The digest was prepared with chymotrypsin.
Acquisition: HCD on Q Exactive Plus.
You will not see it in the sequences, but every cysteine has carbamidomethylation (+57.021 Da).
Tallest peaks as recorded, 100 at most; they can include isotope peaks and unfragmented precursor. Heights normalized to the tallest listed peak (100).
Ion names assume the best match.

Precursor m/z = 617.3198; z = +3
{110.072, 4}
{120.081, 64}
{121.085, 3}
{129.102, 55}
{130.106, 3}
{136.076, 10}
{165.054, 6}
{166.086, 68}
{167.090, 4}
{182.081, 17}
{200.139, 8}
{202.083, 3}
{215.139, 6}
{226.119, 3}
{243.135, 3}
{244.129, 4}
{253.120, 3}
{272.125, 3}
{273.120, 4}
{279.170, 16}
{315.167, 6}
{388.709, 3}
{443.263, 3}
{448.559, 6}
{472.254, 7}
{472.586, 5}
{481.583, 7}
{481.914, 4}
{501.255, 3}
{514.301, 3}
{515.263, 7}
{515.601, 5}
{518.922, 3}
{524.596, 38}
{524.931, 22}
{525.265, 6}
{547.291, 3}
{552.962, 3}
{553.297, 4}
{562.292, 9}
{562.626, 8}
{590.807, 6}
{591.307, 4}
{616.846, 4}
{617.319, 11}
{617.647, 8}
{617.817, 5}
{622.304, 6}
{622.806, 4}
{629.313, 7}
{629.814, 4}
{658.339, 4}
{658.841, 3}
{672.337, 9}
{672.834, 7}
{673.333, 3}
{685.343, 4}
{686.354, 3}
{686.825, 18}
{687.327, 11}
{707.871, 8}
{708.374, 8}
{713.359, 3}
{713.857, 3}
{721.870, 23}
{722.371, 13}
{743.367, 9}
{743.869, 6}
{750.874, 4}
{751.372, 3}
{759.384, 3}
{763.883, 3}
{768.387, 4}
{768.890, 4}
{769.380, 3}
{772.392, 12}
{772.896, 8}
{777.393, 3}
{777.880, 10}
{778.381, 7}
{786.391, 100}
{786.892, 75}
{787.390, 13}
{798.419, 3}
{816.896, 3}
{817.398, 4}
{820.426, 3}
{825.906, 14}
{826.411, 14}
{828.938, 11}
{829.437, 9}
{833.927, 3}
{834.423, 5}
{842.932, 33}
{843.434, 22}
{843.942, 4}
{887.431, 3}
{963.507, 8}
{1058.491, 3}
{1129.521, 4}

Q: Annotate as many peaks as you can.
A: b13++ = 786.391 | b13++ 13C = 786.892 | y1 = 166.086 | Imm-F = 120.081 | b14++ = 842.932 | b12++ = 721.870 | b14++ 13C = 843.434 | y2 = 279.170 | y13++ = 825.906 | y13++ 13C = 826.411 | b12++ 13C = 722.371 | b13++ 13C2 = 787.390 | precursor+++ = 617.319 | b13-NH3++ = 777.880 | Imm-Y = 136.076 | b11++ = 672.337 | b2 = 200.139 | y7 = 963.507 | b11++ 13C = 672.834 | b13-NH3++ 13C = 778.381 | b10++ = 590.807 | int EL-CO = 215.139 | b3 = 315.167 | b14-NH3++ = 834.423 | b14++ 13C2 = 843.942 | Imm-H = 110.072 | y12++ = 768.387 | y13-NH3++ = 817.398 | y12++ 13C = 768.890 | y1 13C = 167.090 | b10++ 13C = 591.307 | int KD = 244.129 | b5 = 514.301 | b14-H2O++ = 833.927 | b12-NH3++ = 713.359 | Imm-F 13C = 121.085 | b13-H2O++ = 777.393 | b12-NH3++ 13C = 713.857 | b4 = 443.263 | b8 = 887.431 | int EL = 243.135 | y13-H2O++ = 816.896 | b11++ 13C2 = 673.333 | b7 = 759.384

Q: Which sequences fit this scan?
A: AKDKANMQHRYVELF
How sure: 99%

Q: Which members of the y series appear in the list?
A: y1, y2, y7, y12 and y13.